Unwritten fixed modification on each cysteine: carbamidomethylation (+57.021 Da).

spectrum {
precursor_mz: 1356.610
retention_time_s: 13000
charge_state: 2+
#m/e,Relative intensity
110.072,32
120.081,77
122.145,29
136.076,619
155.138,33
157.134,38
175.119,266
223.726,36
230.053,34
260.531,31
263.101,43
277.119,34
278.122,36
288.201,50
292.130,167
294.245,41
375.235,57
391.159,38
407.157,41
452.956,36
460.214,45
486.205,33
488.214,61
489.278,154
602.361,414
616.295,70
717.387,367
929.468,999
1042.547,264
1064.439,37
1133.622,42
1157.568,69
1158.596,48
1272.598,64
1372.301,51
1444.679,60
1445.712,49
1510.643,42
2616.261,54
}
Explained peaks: 175.119 = y1, 288.201 = y2, 375.235 = y3, 489.278 = y4, 602.361 = y5, 717.387 = y6, 929.468 = y8, 1042.547 = y9, 1157.568 = y10, 1272.598 = y11, 1444.679 = y13, 292.130 = b3, 488.214 = b5-H2O, 1064.439 = b10-H2O, 263.101 = internal DF, 277.119 = internal FE, 120.081 = imm F, 136.076 = imm Y
Putative peptide: AGYVDFEN(deam)GQWATDDIPDDLNSIR (moderate); else AGYVDFENGQ(deam)WATDDIPDDLNSIR (very low); else AGYVDFENGQWATDDIPDDLNSIR isolated at M+1 (very low)
Source protein: Double-stranded RNA-specific adenosine deaminase (ADAR, P55265) | Protein positions: 444-467 | Taxon: Homo sapiens | Neutral mass: 2711.205 Da

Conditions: Species of origin: Homo sapiens. Sample conditions: strain: primary human umbilical vein endothelial cells (HUVEC); material: cells; extract: nuclear protein fraction; treatment: untreated control; method: Q Exactive, data-dependent label-free. Proteins were subjected to digestion with trypsin. MS2 fragmentation method: HCD.